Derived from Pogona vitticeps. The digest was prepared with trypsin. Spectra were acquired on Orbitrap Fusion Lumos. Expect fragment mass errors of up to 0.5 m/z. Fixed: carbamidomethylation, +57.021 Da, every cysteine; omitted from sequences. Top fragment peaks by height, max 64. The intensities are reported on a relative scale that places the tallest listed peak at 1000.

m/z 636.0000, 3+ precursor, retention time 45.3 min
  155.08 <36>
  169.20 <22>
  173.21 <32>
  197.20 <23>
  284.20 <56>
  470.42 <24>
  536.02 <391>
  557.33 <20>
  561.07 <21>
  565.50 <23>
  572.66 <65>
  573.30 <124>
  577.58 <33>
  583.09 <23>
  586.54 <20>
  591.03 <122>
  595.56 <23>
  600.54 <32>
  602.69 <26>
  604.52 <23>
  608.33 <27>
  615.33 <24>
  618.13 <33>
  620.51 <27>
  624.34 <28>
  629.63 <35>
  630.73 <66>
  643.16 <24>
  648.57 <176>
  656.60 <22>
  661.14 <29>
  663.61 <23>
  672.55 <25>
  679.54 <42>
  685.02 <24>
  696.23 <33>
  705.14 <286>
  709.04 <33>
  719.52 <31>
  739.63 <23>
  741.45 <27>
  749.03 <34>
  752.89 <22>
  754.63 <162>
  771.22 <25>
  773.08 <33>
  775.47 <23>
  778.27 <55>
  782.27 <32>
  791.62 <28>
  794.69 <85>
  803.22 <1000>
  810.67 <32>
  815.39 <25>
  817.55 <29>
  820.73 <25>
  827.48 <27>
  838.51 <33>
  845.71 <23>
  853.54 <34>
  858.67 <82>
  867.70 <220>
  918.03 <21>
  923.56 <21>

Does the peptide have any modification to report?
None to report.

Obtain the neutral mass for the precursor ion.
That works out to 1904.978 Da: (m/z − 1.00728) × 3.

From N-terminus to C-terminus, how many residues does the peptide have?
16 residues long.

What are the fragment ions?
b2-18: 155.08
b2: 173.21
y13^3: 536.02
y9^2: 591.03
y5: 600.54
y10^2: 648.57
y11^2: 705.14
y12^2: 754.63
y13^2: 803.22
y14-18^2: 858.67
y14^2: 867.70
y15^2: 918.03

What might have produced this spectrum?
1) ATEPVIDCYEKRGIVR: near certain